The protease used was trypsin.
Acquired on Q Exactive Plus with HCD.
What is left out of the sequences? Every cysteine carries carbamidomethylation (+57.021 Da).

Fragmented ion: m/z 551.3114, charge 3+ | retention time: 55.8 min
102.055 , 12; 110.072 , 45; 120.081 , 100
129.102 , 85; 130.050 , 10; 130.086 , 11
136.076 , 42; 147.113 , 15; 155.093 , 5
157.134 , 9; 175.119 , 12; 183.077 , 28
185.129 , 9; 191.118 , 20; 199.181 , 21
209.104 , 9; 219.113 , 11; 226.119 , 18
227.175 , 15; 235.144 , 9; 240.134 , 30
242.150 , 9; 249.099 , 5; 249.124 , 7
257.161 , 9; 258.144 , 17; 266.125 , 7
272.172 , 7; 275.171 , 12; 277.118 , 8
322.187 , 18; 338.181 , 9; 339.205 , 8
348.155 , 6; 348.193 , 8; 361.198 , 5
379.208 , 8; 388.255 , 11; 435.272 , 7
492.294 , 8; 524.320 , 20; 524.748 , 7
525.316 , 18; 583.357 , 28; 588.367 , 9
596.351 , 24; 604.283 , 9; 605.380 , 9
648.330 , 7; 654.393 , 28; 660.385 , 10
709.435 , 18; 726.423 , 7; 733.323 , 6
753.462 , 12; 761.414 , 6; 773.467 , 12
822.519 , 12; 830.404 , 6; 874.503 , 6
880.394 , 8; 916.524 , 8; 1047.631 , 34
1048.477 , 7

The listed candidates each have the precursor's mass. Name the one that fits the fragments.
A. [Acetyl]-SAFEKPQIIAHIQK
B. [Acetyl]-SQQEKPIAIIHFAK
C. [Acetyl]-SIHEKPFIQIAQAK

Answer: A ([Acetyl]-SAFEKPQIIAHIQK).

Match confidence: confident
Peak labels: a1 at 102.055 | immonium H at 110.072 | immonium F at 120.081 | y1-H2O at 129.102 | b1 at 130.050 | y1-NH3 at 130.086 | y1 at 147.113 | internal IA-CO at 157.134 | b2-H2O at 183.077 | internal IA at 185.129 | internal AF-CO at 191.118 | internal II-CO at 199.181 | internal AH at 209.104 | internal AF at 219.113 | internal PQ at 226.119 | internal II at 227.175 | internal QI at 242.150 | internal FE-CO at 249.124 | y2-H2O at 257.161 | y2-NH3 at 258.144 | y2 at 275.171 | internal FE at 277.118 | internal IAH at 322.187 | internal PQI at 339.205 | b3 at 348.155 | y3 at 388.255 | internal IIAH at 435.272 | y9 2+ at 524.320 | y4 at 525.316 | y10 2+ at 588.367 | y5 at 596.351 | internal PQIIAH at 660.385 | y6 at 709.435 | y12 2+ at 726.423 | y7 at 822.519 | b7 at 830.404 | y9 at 1047.631
Further peaks fit a co-eluting peptide: HQLILPAFEHEYR/3 at m/z 551.62, with y1 at 175.119 | b2 at 266.125 | y2 at 338.181 | b3 at 379.208 | b4 at 492.294 | y4 at 604.283 | b5 at 605.380 | y5 at 733.323 | b7 at 773.467 | y6 at 880.394